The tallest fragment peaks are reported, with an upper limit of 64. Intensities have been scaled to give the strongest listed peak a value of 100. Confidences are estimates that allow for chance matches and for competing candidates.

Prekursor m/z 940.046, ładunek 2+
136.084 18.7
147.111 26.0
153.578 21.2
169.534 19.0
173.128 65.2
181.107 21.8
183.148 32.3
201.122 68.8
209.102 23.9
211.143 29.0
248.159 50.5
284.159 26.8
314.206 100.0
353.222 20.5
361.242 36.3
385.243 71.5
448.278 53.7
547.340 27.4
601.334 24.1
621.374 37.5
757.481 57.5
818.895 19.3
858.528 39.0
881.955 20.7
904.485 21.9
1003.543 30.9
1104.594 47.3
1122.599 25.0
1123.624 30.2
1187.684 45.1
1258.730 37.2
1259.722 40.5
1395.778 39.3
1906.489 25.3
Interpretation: SLIAVHAETVTPIVSLTK
Confidence in the match: 0.99
Not ruled out: none close
Modified residues: none
Formula: C85H147N21O26
Theoretical neutral mass: 1878.0826 Da
Intensity explained: 81%
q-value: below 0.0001
From protein: Phenylalanine--tRNA ligase alpha subunit (pheS, A0A0K2G826)
Precursor neutral mass: 1878.077 Da
Order not shown by the fragments: S1-L2, E8-V10, P12-I13
Fragment ions:
147.111 y1
248.159 y2
361.242 y3
448.278 y4
547.340 y5
757.481 y7
858.528 y8
1187.684 y11
1258.730 y12
1395.778 y13
201.122 b2
314.206 b3
385.243 b4
621.374 b6
1122.599 b11
904.485 b9-18
1003.543 b10-18
1104.594 b11-18
601.334 b12-18(2+)
173.128 a2
181.107 internal HA-28
183.148 internal PI-28
209.102 internal HA
211.143 internal PI

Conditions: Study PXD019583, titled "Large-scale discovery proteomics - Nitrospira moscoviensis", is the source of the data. The sample was taken from Nitrospira moscoviensis. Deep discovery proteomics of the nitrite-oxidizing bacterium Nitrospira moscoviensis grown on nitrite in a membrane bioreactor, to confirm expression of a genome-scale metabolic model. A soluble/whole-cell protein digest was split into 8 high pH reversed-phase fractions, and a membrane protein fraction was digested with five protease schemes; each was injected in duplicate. Sample conditions: run type: fraction series; strain: M-1; genome: NZ_CP011801.1; material: cells; medium: NOB mineral salts medium with nitrite; setting: membrane bioreactor, steady state; extract: soluble protein fraction, high pH reversed-phase fractionated; fraction: high pH fraction 8. Protease for the digest: trypsin. The instrument was Q Exactive.